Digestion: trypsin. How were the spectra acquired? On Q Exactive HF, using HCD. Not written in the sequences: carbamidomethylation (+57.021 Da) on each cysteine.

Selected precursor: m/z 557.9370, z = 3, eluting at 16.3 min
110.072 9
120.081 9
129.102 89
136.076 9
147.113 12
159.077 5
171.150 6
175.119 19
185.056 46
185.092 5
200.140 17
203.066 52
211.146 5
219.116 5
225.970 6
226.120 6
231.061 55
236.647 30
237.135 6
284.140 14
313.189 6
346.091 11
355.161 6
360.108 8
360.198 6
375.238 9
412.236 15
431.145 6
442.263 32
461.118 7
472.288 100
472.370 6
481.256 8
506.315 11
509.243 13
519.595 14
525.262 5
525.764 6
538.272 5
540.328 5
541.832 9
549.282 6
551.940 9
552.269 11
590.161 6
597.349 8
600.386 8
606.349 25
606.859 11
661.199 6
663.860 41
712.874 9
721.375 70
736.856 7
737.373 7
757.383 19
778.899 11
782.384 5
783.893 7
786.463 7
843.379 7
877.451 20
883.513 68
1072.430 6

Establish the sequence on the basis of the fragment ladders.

The uncharged mass of the precursor at m/z 557.9370 (3+) is 1670.789 Da.

In the y series, reading runs from the C-terminus and begins at water plus a proton (19.018):
y1 175.119: +156.101 = R
y3 375.238: +200.119 = maybe L/I + S, or T + V; order not shown
y4 472.288: +97.050 = P
y5 600.386: +128.098 = K
y6 786.463: +186.077 = W
y7 883.513: +97.050 = P
Mass difference, last y ion to MH+: 788.28 = a gap that this step does not resolve

b series read N-terminus first; origin at a proton (1.007):
b2 231.061: +230.054 = a gap consistent with D + D
b3 346.091: +115.030 = D
b4 461.118: +115.027 = D
b5 590.161: +129.043 = E
b6 661.199: +71.038 = A
b 1072.430: +411.231 = a gap that this step does not resolve

Between the cleavages of b 661.199 and y 883.513, by the precursor mass: 128.09 = K

Result: <230.054>DDEAKPWKP<200.119>R, incomplete where a mass is shown.

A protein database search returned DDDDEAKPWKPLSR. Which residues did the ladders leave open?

- DD: calculated 230.054, observed 230.054
- LS: calculated 200.116, observed 200.119
Its calculated mass is 1670.790 Da, and the precursor gives 1670.789.

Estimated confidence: high
Assigned peaks: 175.119 y1 | 200.140 internal AK | 203.066 a2 | 211.146 internal PL | 231.061 b2 | 236.647 y4 2+ | 284.140 internal PW | 346.091 b3 | 360.108 internal DDE | 375.238 y3 | 412.236 internal KPW | 431.145 internal DDEA | 442.263 y7 2+ | 461.118 b4 | 472.288 y4 | 481.256 y12 3+ | 506.315 y8 2+ | 519.595 y13 3+ | 540.328 internal KPWK | 541.832 y9 2+ | 551.940 precursor-H2O 3+ | 552.269 precursor-NH3 3+ | 590.161 b5 | 597.349 y10-H2O 2+ | 600.386 y5 | 606.349 y10 2+ | 661.199 b6 | 663.860 y11 2+ | 712.874 y12-NH3 2+ | 721.375 y12 2+ | 778.899 y13 2+ | 786.463 y6 | 883.513 y7 | 1072.430 b9